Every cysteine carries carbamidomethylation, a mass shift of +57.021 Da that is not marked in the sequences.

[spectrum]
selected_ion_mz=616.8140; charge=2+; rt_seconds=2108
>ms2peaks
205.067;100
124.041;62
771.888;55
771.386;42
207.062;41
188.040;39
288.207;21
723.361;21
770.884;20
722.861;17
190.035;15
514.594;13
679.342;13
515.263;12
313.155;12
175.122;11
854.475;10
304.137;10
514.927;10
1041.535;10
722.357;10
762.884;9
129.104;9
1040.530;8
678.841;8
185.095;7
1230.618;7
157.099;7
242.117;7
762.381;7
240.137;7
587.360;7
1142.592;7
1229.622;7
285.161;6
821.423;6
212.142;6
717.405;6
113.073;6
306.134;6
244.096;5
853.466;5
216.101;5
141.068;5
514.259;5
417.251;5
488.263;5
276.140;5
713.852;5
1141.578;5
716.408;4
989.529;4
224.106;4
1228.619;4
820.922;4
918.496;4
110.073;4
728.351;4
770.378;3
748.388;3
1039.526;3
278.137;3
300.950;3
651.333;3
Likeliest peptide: NEAGLM[Oxidation]IGQQR
Conf.: 90%
Modified residues: oxidation on M6 | Molecular formula: C49H85N17O18S | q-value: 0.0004 | Organism: Carnobacterium maltaromaticum
Assignments: [(175.122, "y_1"), (216.101, "a_2"), (244.096, "b_2"), (488.263, "y_4"), (748.388, "y_6"), (918.496, "y_8"), (989.529, "y_9")]

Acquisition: Recorded for this sample: material: bacterial cells; medium: meat simulation medium; time: exponential growth phase. The enzyme used for digestion was trypsin. Instrument = Q Exactive HF-X; fragmentation = HCD.